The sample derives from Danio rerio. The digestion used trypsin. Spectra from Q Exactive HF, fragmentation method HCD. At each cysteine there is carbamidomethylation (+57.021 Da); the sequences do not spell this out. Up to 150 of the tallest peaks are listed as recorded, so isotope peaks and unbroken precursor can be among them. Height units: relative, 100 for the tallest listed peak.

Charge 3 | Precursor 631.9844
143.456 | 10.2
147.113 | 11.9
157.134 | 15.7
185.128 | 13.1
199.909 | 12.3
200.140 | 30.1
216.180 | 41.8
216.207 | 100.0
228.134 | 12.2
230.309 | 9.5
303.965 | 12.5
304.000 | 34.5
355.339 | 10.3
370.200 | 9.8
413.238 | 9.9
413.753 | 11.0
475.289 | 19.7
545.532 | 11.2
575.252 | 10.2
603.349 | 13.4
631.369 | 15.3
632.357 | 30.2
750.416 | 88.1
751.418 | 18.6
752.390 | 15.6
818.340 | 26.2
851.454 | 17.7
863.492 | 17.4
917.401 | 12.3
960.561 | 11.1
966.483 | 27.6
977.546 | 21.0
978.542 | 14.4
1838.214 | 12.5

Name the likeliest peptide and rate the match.
NLM(+15.99)AEENVNIFQSLQK [99%]

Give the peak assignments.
{"147.113": "y1", "200.140": "a2", "228.134": "b2", "475.289": "y4", "575.252": "b5", "603.349": "y5", "750.416": "y6", "751.418": "y6 isotope", "818.340": "b7", "863.492": "y7", "917.401": "b8", "977.546": "y8", "978.542": "y8 isotope"}

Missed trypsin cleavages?
Missed cleavages: none.

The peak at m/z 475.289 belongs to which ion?
That peak, m/z 475.289, is y4: the last 4 residues (SLQK), charge 1+.

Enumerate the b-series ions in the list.
b2, b5, b7 and b8.

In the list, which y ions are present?
y1, y4, y5, y6, y7 and y8.